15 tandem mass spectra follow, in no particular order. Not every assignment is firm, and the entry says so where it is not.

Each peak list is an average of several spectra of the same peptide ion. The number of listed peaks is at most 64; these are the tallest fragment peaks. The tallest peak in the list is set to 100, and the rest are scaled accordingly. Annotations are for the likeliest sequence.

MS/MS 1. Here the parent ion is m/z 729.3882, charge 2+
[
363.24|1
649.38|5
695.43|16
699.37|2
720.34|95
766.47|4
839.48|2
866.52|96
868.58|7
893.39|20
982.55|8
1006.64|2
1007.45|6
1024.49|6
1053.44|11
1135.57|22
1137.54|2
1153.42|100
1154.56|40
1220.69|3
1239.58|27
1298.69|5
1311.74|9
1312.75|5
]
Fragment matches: 866.52 is y6, 649.38 is b4, 893.39 is b6 +DE, 1007.45 is b8 +GG, 720.34 is p-H2O++
Best hit: (itraq8)-TADGDEGGK(itraq8) (high)

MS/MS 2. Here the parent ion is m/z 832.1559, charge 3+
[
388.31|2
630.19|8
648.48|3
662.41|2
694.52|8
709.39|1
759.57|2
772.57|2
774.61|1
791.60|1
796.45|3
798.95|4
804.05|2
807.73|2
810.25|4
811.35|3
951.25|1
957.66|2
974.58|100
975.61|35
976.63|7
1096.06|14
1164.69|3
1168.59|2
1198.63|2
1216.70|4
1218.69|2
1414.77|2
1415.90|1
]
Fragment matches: 974.58 is y6, 1218.69 is y8 +ED, 1414.77 is y10 +PV, 648.48 is b3 +(itraq8)-TIE, 772.57 is y4-H2O, 957.66 is y6-NH3, 694.52 is b7-H2O++, 975.61 is y6 isotope, 1415.90 is y10 isotope
Best hit: (itraq8)-TIEK(itraq8)PVEDPSELPK(itraq8) (high)

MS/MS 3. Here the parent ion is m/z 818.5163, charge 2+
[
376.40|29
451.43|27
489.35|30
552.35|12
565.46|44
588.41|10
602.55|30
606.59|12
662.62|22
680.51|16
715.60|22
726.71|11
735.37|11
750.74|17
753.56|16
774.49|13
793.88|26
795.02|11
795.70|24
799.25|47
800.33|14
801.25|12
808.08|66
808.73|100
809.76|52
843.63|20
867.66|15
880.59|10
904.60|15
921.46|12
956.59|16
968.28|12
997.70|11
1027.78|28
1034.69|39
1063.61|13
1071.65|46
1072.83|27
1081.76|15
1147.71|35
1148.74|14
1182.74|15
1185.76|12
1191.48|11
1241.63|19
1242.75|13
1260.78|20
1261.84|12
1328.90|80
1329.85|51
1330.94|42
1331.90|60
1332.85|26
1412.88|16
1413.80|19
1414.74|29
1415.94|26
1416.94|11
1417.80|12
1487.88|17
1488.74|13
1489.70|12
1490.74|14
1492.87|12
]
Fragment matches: 451.43 is y1 +K(itraq8), 565.46 is y2 +N, 680.51 is y3 +D, 1034.69 is y6 +LQI, 1147.71 is y7 +I, 1260.78 is y8 +I, 376.40 is b1 +(itraq8)-A, 489.35 is b2 +I, 602.55 is b3 +I, 715.60 is b4 +L, 843.63 is b5 +Q, 956.59 is b6 +I, 1071.65 is b7 +D, 1185.76 is b8 +N, 904.60 is y5-NH3, 1072.83 is b7 isotope, 1148.74 is y7 isotope, 1261.84 is y8 isotope
Best hit: (itraq8)-AIILQIDNK(itraq8) (very high)

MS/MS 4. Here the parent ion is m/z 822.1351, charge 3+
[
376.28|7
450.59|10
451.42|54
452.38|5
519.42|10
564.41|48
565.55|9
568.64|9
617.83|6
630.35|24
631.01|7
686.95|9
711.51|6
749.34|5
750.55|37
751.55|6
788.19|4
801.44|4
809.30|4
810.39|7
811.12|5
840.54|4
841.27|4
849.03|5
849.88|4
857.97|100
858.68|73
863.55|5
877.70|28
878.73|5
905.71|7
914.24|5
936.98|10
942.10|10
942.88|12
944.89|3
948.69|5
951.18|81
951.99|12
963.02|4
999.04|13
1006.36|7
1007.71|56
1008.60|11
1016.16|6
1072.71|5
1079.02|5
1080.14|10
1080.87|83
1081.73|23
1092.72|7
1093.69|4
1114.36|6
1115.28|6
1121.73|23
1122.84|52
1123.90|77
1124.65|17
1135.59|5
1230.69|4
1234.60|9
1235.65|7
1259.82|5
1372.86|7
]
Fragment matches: 451.42 is y1 +K(itraq8), 564.41 is y2 +I, 750.55 is y3 +W, 863.55 is y4 +L, 1092.72 is y6 +DN, 519.42 is b2 +(itraq8)-TI, 1372.86 is b10, 686.95 is b10++, 801.44 is b12++ +DN, 857.97 is b13++ +L, 951.18 is b14++ +W, 1007.71 is b15++ +I, 849.03 is b13-H2O++, 942.10 is b14-H2O++, 452.38 is y1 isotope, 565.55 is y2 isotope, 751.55 is y3 isotope, 1093.69 is y6 isotope
Best hit: (itraq8)-TISPEDLQAIDNLWIK(itraq8) (high)

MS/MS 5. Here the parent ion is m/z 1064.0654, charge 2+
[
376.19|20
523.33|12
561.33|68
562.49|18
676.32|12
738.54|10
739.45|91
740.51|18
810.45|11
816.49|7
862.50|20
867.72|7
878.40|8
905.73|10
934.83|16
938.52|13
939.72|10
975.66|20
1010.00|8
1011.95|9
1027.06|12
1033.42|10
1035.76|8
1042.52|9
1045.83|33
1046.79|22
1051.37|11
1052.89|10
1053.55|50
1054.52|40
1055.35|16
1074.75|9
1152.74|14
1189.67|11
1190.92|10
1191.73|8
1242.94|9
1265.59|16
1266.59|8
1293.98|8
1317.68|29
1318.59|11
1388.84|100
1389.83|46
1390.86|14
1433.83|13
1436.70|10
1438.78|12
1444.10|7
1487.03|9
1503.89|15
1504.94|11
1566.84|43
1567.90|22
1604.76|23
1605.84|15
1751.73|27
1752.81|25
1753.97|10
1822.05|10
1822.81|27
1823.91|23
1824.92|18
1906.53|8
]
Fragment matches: 561.33 is y5, 676.32 is y6 +D, 862.50 is y8 +SV, 975.66 is y9 +L, 1074.75 is y10 +V, 1189.67 is y11 +D, 1317.68 is y13 +GA, 1388.84 is y14 +A, 1503.89 is y15 +D, 1604.76 is y16 +T, 1751.73 is y17 +F, 376.19 is b1 +(itraq8)-A, 523.33 is b2 +F, 739.45 is b4 +TD, 810.45 is b5 +A, 938.52 is b7 +GA, 1053.55 is b8 +D, 1152.74 is b9 +V, 1265.59 is b10 +L, 1566.84 is b13 +SVD, 1035.76 is b8-H2O, 1433.83 is b12-H2O, 562.49 is y5 isotope, 740.51 is b4 isotope, 1054.52 is b8 isotope, 1266.59 is b10 isotope, 1318.59 is y13 isotope, 1389.83 is y14 isotope, 1504.94 is y15 isotope, 1567.90 is b13 isotope, 1605.84 is y16 isotope, 1752.81 is y17 isotope
Best hit: (itraq8)-AFTDAGADVLSVDSLVSR (very high)

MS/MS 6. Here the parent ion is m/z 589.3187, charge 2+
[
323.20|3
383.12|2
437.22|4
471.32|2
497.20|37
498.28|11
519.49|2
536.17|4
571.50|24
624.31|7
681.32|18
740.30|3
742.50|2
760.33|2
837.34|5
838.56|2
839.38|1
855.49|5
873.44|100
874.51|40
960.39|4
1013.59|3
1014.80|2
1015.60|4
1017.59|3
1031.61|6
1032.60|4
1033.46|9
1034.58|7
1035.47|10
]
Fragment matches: 497.20 is y4, 624.31 is b3 +(itraq8)-STM, 681.32 is b4 +G, 383.12 is y3-NH3, 536.17 is y5-H2O, 760.33 is b5-H2O, 498.28 is y4 isotope
Best hit: (itraq8)-STMGPPQR (high)

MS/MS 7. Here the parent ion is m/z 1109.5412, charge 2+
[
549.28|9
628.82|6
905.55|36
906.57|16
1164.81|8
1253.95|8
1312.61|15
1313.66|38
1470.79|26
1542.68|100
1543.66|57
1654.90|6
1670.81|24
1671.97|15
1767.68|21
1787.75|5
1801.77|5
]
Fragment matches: 905.55 is y7, 1470.79 is y11, 1670.81 is y13 +VT, 1313.66 is b8, 1542.68 is b10 +ND, 906.57 is y7 isotope, 1543.66 is b10 isotope, 1671.97 is y13 isotope
Best hit: (itraq8)-ENVTC(cam)FEENDFQILR (high)

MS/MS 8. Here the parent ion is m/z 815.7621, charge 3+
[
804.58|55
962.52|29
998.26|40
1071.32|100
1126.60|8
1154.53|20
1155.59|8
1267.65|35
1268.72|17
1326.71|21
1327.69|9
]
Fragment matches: 962.52 is b6, 1267.65 is b9 +YAA, 998.26 is b15++, 1268.72 is b9 isotope
Best hit: (itraq8)-DTAEQIYAANENLQEK(itraq8) (low)

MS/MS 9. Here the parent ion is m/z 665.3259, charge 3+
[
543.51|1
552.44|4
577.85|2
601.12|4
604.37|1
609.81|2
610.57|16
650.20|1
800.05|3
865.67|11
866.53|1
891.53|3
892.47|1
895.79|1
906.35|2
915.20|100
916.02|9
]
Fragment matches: 552.44 is y9++, 891.53 is b6, 800.05 is b12++, 865.67 is b13++ +M, 915.20 is b14++ +V, 892.47 is b6 isotope
Best hit: (itraq8)-ITADDAPGETWHMVF (high)

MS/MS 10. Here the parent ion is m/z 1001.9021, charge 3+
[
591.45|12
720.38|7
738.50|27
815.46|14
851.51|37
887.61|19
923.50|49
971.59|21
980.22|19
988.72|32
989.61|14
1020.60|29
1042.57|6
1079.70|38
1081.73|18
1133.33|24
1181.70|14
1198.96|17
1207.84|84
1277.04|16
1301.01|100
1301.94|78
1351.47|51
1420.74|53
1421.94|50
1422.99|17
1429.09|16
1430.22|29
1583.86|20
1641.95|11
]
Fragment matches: 738.50 is y4, 851.51 is y5 +L, 1079.70 is y7 +DI, 1420.74 is y10 +GHF, 1207.84 is y19++, 1301.01 is y20++ +W, 815.46 is b4, 1583.86 is b11, 1020.60 is b15++, 1277.04 is b20++, 720.38 is y4-H2O, 971.59 is a6
Best hit: (itraq8)-VWPQAIPQFLVGHFDILDTAK(itraq8) (high)

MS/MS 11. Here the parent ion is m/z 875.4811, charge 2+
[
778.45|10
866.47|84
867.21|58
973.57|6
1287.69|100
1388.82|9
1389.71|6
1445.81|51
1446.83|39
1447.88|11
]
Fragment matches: 1287.69 is y13, 1388.82 is y14 +T, 778.45 is b5, 1445.81 is b13-NH3, 866.47 is p-H2O++, 1389.71 is y14 isotope, 1446.83 is b13-NH3 isotope
Best hit: (itraq8)-GTPFAAQTAAGNAIR (low)

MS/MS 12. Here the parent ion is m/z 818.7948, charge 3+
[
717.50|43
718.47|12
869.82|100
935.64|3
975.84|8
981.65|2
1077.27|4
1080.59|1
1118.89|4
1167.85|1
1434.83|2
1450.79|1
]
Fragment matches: 869.82 is y12++, 717.50 is b4, 718.47 is b4 isotope
Best hit: (itraq8)-SLPDPEK(itraq8)VTEFVSELR (low)

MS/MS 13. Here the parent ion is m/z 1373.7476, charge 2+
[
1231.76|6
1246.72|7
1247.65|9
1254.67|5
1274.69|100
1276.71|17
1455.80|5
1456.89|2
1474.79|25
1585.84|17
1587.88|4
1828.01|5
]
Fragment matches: 1247.65 is y9, 1585.84 is y13, 1274.69 is b8, 1455.80 is y12-NH3, 1246.72 is a8, 1456.89 is y12-NH3 isotope
Best hit: (itraq8)-VAQWMLQIPGATSYMGSIGK(itraq8) (low)

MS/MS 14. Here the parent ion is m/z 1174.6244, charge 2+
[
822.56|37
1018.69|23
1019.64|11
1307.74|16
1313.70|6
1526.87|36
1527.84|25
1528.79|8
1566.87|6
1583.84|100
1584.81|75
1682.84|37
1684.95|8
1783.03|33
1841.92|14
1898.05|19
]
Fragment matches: 1526.87 is y11, 1583.84 is y12 +G, 1682.84 is y13 +V, 822.56 is b5, 1018.69 is b7 +PV, 1307.74 is b9 +C(cam)E, 1898.05 is b15, 1313.70 is y9-NH3, 1566.87 is y12-NH3, 1019.64 is b7 isotope, 1527.84 is y11 isotope, 1584.81 is y12 isotope
Best hit: (itraq8)-FDVVGPVC(cam)ESADFLGK(itraq8) (high)

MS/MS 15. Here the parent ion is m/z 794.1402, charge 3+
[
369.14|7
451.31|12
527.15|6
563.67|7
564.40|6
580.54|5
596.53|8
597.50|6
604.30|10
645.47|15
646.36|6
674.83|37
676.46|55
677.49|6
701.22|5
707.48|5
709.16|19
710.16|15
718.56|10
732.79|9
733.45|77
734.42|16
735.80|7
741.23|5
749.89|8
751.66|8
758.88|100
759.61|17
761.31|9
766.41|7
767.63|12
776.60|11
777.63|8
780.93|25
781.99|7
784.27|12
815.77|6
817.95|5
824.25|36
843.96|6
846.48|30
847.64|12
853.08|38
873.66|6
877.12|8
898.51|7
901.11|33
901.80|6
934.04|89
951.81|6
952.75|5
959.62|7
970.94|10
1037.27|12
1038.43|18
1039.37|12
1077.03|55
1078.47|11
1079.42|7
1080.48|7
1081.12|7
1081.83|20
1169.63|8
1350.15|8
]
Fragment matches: 451.31 is y1 +K(itraq8), 676.46 is y3 +PQ, 733.45 is y4 +G, 846.48 is y5 +L, 645.47 is b4, 873.66 is b6 +DI, 674.83 is b11++, 718.56 is b12++ +S, 824.25 is b14++ +VL, 853.08 is b15++ +G, 758.88 is b13-H2O++, 843.96 is b15-H2O++, 677.49 is y3 isotope, 734.42 is y4 isotope, 847.64 is y5 isotope
Best hit: (itraq8)-AIGVDILTGFGSVLGPQK(itraq8) (high)

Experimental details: This sample is of Arabidopsis thaliana origin. Precursors were fragmented using CID. Fragments were measured at unit resolution, so match them within 0.5 m/z.